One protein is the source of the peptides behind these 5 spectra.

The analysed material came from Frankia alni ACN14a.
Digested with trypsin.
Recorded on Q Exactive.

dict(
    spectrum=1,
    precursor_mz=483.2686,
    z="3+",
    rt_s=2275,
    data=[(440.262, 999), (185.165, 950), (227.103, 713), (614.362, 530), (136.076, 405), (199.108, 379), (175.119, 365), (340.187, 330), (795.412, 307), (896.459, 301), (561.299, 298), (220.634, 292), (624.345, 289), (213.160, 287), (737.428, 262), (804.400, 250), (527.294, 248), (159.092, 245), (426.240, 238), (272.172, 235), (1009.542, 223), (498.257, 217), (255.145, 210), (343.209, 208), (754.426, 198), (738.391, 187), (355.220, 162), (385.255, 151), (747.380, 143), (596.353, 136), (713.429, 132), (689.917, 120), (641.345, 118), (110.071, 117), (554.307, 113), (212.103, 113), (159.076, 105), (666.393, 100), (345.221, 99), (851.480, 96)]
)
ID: IVPELTGPNSPAPR (0.99)
Interpreted peaks: y1 175.119, y2 272.172, y3 343.209, y4 440.262, y4++ 220.634, y5 527.294, y7 738.391, y8 795.412, y9 896.459, y10 1009.542, b2 213.160, y2-NH3 255.145, a2 185.165, internal TG 159.076, internal PE-CO 199.108, internal PN 212.103, internal PE 227.103, internal PEL 340.187, internal PELTG 498.257
Likely interfering peptide: APGRLEIVGTAPLR (3+), giving y3 385.255, y6 614.362, b6 624.345, y7 713.429, b7 737.428

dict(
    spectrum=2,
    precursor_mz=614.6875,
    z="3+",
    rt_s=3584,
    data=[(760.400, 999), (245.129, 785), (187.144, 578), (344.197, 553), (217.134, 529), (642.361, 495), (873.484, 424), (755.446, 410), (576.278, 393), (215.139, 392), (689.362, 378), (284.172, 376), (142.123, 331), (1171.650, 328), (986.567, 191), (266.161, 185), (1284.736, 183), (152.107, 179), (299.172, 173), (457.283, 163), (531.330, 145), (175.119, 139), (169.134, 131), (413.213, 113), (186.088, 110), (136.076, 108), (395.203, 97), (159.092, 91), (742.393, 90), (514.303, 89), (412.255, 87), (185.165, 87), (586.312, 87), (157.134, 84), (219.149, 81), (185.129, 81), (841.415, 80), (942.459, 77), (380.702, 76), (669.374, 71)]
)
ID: LTPFVLGQLIALYEHK (0.99)
Interpreted peaks: y2 284.172, y3 413.213, y4 576.278, y5 689.362, y6 760.400, y6++ 380.702, y7 873.484, y8 986.567, y10 1171.650, y11 1284.736, b2 215.139, y2-H2O 266.161, y3-H2O 395.203, y6-H2O 742.393, a2 187.144, internal IA-CO 157.134, internal IA 185.129, internal GQ 186.088, internal PF-CO 217.134, internal PF 245.129, internal LGQ 299.172, internal PFV 344.197, internal LGQL 412.255, internal PFVL 457.283, internal PFVLG 514.303, internal PFVLGQ 642.361, imm(Y) 136.076

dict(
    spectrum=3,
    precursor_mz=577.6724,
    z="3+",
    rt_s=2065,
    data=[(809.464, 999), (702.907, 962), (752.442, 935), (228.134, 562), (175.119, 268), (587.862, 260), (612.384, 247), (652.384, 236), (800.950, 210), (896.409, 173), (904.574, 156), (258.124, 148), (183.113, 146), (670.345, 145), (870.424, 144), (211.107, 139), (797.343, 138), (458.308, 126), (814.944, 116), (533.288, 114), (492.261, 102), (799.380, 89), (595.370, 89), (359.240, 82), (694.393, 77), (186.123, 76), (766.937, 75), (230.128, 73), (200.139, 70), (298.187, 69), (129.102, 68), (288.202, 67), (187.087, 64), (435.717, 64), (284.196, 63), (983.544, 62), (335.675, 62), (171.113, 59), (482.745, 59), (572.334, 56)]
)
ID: INVTENRPVLHVALR (0.99)
Interpreted peaks: y1 175.119, y2 288.202, y3 359.240, y4 458.308, y5 595.370, y5++ 298.187, y8 904.574, y10++ 587.862, y11++ 652.384, y12++ 702.907, y13++ 752.442, y14++ 809.464, b2 228.134, y12-NH3++ 694.393, y14-NH3++ 800.950, b2-NH3 211.107, a2 200.139, internal VA 171.113, internal VAL 284.196

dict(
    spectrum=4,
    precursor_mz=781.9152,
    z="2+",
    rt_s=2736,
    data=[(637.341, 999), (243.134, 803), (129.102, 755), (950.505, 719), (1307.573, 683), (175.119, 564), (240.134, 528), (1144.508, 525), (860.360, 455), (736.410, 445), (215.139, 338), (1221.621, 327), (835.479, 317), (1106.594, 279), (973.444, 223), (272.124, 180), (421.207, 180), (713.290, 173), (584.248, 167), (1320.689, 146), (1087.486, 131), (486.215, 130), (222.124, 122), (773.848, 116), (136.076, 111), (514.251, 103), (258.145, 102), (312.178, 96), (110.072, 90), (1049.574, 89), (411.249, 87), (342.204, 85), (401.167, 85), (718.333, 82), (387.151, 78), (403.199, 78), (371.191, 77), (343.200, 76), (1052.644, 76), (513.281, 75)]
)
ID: IEVDGVDVVPEVHR (0.99)
Interpreted peaks: y1 175.119, y2 312.178, y3 411.249, y5 637.341, y6 736.410, y7 835.479, y8 950.505, y9 1049.574, y10 1106.594, y11 1221.621, y12 1320.689, b2 243.134, b3 342.204, b5 514.251, a2 215.139, internal VDG 272.124, internal VDGV 371.191, internal DGVD 387.151, internal EVDG 401.167, imm(H) 110.072

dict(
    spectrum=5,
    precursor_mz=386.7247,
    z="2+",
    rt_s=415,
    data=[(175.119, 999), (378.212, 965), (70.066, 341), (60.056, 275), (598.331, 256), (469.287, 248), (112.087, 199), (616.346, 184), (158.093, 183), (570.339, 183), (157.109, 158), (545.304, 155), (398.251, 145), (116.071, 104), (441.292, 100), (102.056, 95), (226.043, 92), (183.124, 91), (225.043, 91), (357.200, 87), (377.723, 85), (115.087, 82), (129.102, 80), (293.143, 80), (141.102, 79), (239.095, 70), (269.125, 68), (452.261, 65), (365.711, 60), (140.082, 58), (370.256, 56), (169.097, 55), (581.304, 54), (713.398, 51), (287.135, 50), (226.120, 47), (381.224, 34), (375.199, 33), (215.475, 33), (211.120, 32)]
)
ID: RAGLAER (0.99)
Interpreted peaks: y1 175.119, y3 375.199, y5 545.304, y6 616.346, b4 398.251, b5 469.287, b6 598.331, y1-H2O 157.109, y1-NH3 158.093, y2-NH3 287.135, b2-NH3 211.120, b4-NH3 381.224, b5-NH3 452.261, b6-NH3 581.304, a4 370.256, a5 441.292, a6 570.339, precursor-H2O++ 377.723, precursor-NH3++ 378.212, imm(E) 102.056, imm(R-NH3) 112.087

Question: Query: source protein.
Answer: Glucose-6-phosphate isomerase (pgi, Q0RUK4).

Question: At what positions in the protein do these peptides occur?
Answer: RAGLAER (91-97), INVTENRPVLHVALR (107-121), IEVDGVDVVPEVHR (128-141), LTPFVLGQLIALYEHK (494-509), IVPELTGPNSPAPR (537-550).

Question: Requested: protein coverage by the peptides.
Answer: Of 565 residues, they cover 66 (12%).